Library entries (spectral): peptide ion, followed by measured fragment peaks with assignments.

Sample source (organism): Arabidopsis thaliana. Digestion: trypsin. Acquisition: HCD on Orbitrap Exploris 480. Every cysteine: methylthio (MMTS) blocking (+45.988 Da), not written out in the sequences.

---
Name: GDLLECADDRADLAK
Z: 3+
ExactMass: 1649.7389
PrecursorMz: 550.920
ions:
- [127.050, 314]
- [129.103, 617, "y1-H2O"]
- [130.087, 591, "y1-NH3"]
- [145.061, 148, "a2"]
- [147.113, 893, "y1"]
- [159.114, 90]
- [172.072, 238]
- [173.056, 260, "b2"]
- [175.120, 146]
- [199.181, 422, "int. LL-CO"]
- [200.140, 122, "y2-H2O"]
- [201.124, 221, "y2-NH3"]
- [203.049, 104]
- [215.140, 423, "int. LE-CO"]
- [218.150, 378, "y2"]
- [227.176, 185, "int. LL"]
- [227.296, 662]
- [240.135, 325]
- [243.134, 353, "int. LE"]
- [251.053, 169, "int. EC-CO"]
- [258.146, 100, "a3"]
- [268.130, 111, "b3-H2O"]
- [279.047, 125, "int. EC"]
- [285.156, 224]
- [286.140, 772, "b3"]
- [331.235, 417, "y3"]
- [353.219, 221]
- [383.720, 101]
- [392.132, 96, "int. LEC"]
- [394.717, 621, "y7 2+"]
- [452.231, 271, "y8 2+"]
- [458.201, 177, "int. ADDR"]
- [487.751, 167, "y9 2+"]
- [562.248, 585, "y10 2+"]
- [583.818, 123]
- [617.765, 402, "y11-H2O 2+"]
- [626.770, 999, "y11 2+"]
- [627.335, 252]
- [629.375, 169]
- [642.322, 116]
- [683.312, 719, "y12 2+"]
- [683.881, 113]
- [709.297, 126]
- [752.318, 189]
- [757.353, 102]
- [766.431, 201]
- [788.427, 503, "y7"]
- [793.260, 178]
- [822.377, 107]
- [885.447, 98, "y8-H2O"]
- [903.453, 429, "y8"]
- [904.300, 175]
- [906.343, 104]
- [922.305, 234]
- [974.491, 277, "y9"]
- [977.387, 111]
- [1017.382, 140]
- [1035.392, 441]
- [1095.594, 98]
- [1106.428, 218]
- [1123.485, 401, "y10"]
- [1148.475, 123]
- [1219.510, 121]
- [1252.536, 120, "y11"]
ID confidence: near certain

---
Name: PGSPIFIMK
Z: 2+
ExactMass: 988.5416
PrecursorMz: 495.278
ions:
- [120.081, 167, "imm F"]
- [126.055, 37]
- [127.087, 311, "a2"]
- [129.103, 397, "y1-H2O"]
- [130.087, 289, "y1-NH3"]
- [145.061, 41, "int. GS"]
- [147.113, 568, "y1"]
- [155.082, 999, "b2"]
- [157.098, 52, "int. SP-CO"]
- [183.150, 174, "int. PI-CO"]
- [185.092, 55, "int. SP"]
- [211.145, 214, "int. PI"]
- [214.119, 110, "a3"]
- [217.137, 33]
- [224.104, 77, "b3-H2O"]
- [227.296, 99]
- [233.166, 48, "int. IF-CO"]
- [242.114, 589, "b3"]
- [260.144, 82, "y2-H2O"]
- [261.161, 132, "int. IF"]
- [278.154, 574, "y2"]
- [280.166, 87, "int. SPI-H2O"]
- [298.177, 68, "int. SPI"]
- [327.204, 40]
- [339.168, 60, "b4"]
- [355.198, 87, "int. GSPI"]
- [358.213, 481, "int. PIF"]
- [374.726, 154, "y6 2+"]
- [389.185, 35]
- [391.238, 244, "y3"]
- [409.237, 109, "y7-H2O 2+"]
- [417.251, 39]
- [424.257, 88, "a5"]
- [427.234, 46]
- [443.303, 126]
- [445.245, 134, "int. SPIF"]
- [452.251, 231, "b5"]
- [471.298, 239, "int. PIFI"]
- [474.274, 71]
- [484.257, 55]
- [502.267, 244]
- [530.336, 40]
- [538.307, 441, "y4"]
- [540.321, 33]
- [558.330, 93]
- [571.326, 112, "a6"]
- [581.310, 160, "b6-H2O"]
- [587.359, 84]
- [597.341, 85]
- [599.320, 433, "b6"]
- [602.338, 68, "int. PIFIM"]
- [610.357, 40]
- [615.352, 165]
- [651.392, 146, "y5"]
- [684.410, 76, "a7"]
- [694.395, 50, "b7-H2O"]
- [712.408, 92, "b7"]
- [728.378, 37]
- [746.401, 42]
- [748.444, 606, "y6"]
- [794.443, 52]
- [835.476, 302, "y7"]
- [874.489, 83, "y8-H2O"]
- [892.499, 806, "y8"]
ID confidence: near certain

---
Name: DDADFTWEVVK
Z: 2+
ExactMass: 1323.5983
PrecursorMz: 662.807
ions:
- [120.081, 231, "imm F"]
- [129.103, 83, "y1-H2O"]
- [130.087, 113, "y1-NH3"]
- [136.076, 24]
- [141.066, 53]
- [143.045, 30]
- [147.113, 218, "y1"]
- [159.077, 110, "int. DA-CO"]
- [159.092, 91, "imm W"]
- [185.056, 431]
- [187.072, 97, "int. DA"]
- [203.067, 444, "a2"]
- [221.129, 20, "int. FT-CO"]
- [227.290, 34]
- [228.171, 18, "y2-H2O"]
- [229.119, 20, "int. EV"]
- [231.062, 999, "b2"]
- [235.108, 135, "int. DF-CO"]
- [246.182, 183, "y2"]
- [249.124, 36, "int. FT"]
- [256.094, 74]
- [260.140, 33, "int. TW-CO"]
- [263.104, 41, "int. DF"]
- [274.104, 56, "a3"]
- [284.088, 70, "b3-H2O"]
- [288.135, 116, "int. TW"]
- [302.099, 241, "b3"]
- [316.130, 108, "int. WE"]
- [327.131, 33]
- [333.108, 28]
- [345.250, 174, "y3"]
- [346.141, 20, "int. DFT-H2O"]
- [364.151, 46, "int. DFT"]
- [380.173, 81]
- [399.116, 47, "b4-H2O"]
- [415.199, 95, "int. WEV"]
- [417.126, 177, "b4"]
- [417.179, 167, "int. TWE"]
- [435.187, 25, "int. ADFT"]
- [456.282, 33, "y4-H2O"]
- [474.293, 147, "y4"]
- [516.246, 106, "int. TWEV"]
- [519.172, 22]
- [532.219, 34]
- [546.235, 18]
- [564.246, 90, "int. FTWE"]
- [615.313, 24]
- [635.321, 21]
- [645.305, 34]
- [647.233, 22, "b6-H2O"]
- [660.373, 294, "y5"]
- [679.274, 60]
- [750.308, 32]
- [760.332, 28]
- [761.421, 461, "y6"]
- [778.343, 44]
- [849.381, 21]
- [890.479, 31, "y7-H2O"]
- [908.490, 333, "y7"]
- [1005.509, 27, "y8-H2O"]
- [1018.560, 49]
- [1023.517, 336, "y8"]
- [1076.544, 27, "y9-H2O"]
- [1094.554, 159, "y9"]
ID confidence: near certain